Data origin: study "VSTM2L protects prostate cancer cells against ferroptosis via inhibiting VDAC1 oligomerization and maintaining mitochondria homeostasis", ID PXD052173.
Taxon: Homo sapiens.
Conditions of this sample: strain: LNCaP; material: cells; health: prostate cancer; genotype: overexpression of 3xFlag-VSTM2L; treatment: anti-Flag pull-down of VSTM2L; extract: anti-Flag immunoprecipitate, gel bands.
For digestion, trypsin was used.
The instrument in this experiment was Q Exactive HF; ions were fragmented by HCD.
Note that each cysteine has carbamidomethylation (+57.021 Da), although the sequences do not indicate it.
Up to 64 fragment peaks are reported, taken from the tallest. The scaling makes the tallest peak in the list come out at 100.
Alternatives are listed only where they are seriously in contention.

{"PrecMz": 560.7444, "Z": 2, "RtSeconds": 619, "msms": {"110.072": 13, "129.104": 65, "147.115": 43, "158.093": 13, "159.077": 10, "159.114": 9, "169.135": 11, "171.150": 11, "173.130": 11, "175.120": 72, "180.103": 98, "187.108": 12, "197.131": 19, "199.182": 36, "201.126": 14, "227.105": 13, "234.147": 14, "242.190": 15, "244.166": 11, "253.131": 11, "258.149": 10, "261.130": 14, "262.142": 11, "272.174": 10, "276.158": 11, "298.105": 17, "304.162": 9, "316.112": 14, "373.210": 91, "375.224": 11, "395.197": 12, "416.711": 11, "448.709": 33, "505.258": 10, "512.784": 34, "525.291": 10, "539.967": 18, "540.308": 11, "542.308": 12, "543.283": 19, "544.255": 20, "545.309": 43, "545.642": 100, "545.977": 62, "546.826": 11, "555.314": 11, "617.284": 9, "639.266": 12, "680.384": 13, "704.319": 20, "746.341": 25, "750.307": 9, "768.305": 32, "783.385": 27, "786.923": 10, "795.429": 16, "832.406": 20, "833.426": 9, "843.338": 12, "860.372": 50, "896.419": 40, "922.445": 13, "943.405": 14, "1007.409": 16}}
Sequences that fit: {"IM[Oxidation]NEEDPEK": "99%"}
Modified residues: oxidation on M2; Chemical formula: C45H73N11O20S; Share of listed intensity explained: 24%; Bond coverage: 6 of 8; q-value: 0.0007; Organism: Homo sapiens; Measured neutral mass: 1119.474 Da; Order not fixed by the main ion series: N3-E4, E5-D6
Peak assignments:
| m/z | ion |
|---|---|
| 373.21 | y3+ |
| 129.10 | y1-H2O+ |
| 860.37 | y7+ |
| 147.12 | y1+ |
| 197.13 | b2-CH4SO+ |
| 1007.41 | y8+ |
| 261.13 | b2+ |
| 943.41 | y8-CH4SO+ |
| 843.34 | y7-NH3+ |
| 276.16 | y2+ |
| 258.15 | y2-H2O+ |
| 617.28 | y5+ |